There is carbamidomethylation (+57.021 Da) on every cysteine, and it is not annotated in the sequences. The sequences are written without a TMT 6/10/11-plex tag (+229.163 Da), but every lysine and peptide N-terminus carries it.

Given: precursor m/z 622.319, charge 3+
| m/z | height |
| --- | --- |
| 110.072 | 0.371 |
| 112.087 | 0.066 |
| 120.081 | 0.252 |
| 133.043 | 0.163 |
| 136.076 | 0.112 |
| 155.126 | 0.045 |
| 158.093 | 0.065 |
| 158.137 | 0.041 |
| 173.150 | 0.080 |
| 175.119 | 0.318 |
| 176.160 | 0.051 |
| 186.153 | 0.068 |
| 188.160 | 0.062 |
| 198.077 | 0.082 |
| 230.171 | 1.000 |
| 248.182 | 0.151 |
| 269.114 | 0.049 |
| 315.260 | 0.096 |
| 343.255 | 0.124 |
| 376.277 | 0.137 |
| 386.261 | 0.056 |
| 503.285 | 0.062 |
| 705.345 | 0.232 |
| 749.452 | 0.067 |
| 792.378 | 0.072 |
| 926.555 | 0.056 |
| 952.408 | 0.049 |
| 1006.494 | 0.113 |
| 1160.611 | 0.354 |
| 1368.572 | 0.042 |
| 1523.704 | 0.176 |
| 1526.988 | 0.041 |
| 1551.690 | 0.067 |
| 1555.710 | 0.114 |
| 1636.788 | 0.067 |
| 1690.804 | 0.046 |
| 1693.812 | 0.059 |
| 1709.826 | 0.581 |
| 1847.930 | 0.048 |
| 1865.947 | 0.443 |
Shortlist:
1. LCSDSCFSKFR, probability 0.99
PTMs: only the fixed ones | Elemental formula: C75[13C]8H131N19[15N]2O23S2 | Calculated monoisotopic mass: 1863.9377 Da | Matched intensity: 48% | Backbone bonds with an ion: 6 of 10 | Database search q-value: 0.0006 | Protein's organism: Homo sapiens | Observed mass: 1863.935 Da | Residues whose order the peaks leave open: S3-D4, F7-F10
Peak annotations: 175.119 y1 +R, 1160.611 y7, 343.255 b1 +L, 503.285 b2 +C, 705.345 b4 +SD, 792.378 b5 +S, 952.408 b6 +C, 158.093 y1-NH3, 749.452 y4-NH3, 315.260 a1, 112.087 imm(R-NH3), 120.081 imm(F), 133.043 imm(C(cam)), 230.171 cleaved tag

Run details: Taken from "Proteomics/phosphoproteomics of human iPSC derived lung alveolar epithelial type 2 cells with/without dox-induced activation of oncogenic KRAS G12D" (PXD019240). The sample is from Homo sapiens. Experimental condition: strain: iPSC line with NKX2-1 GFP and SFTPC tdTomato reporters; material: iPSC-derived alveolar epithelial type 2 cells; genotype: doxycycline-inducible KRAS G12D in AAVS1; extract: whole proteome; tmt mix: doxycycline vs vehicle. Proteins were digested with trypsin. Data acquired on Q Exactive HF-X. The peak lists were processed by MaxQuant, which moves fragments of known charge to their 1+ m/z.